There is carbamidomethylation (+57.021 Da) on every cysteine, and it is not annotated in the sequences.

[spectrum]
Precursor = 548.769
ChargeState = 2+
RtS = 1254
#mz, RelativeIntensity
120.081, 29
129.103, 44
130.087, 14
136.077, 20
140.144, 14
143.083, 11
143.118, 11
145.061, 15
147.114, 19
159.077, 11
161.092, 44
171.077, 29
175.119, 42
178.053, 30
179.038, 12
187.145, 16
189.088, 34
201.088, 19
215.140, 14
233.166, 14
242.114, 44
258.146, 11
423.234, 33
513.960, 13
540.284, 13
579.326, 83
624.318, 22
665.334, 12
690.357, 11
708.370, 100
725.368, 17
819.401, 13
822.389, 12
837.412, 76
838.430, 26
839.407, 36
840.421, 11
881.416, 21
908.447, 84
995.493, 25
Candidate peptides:
- TSAEEGVTFR | confident
Modifications: none; Chemical formula: C46H73N13O18; Theoretical neutral mass: 1095.5197 Da; Intensity explained: 62%; Order not shown by the fragments: G6-V7, T8-F9
Annotated peaks: 175.119 y1, 423.234 y3, 579.326 y5, 708.370 y6, 837.412 y7, 908.447 y8, 995.493 y9, 189.088 b2, 690.357 y6-H2O, 819.401 y7-H2O, 171.077 b2-H2O, 242.114 b3-H2O, 161.092 a2, 159.077 int. SA, 201.088 int. AE, 258.146 int. GVT, 120.081 imm F

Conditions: Proteolysis: trypsin. Mass spectrometer: LTQ Orbitrap Elite. Fragmentation method: HCD.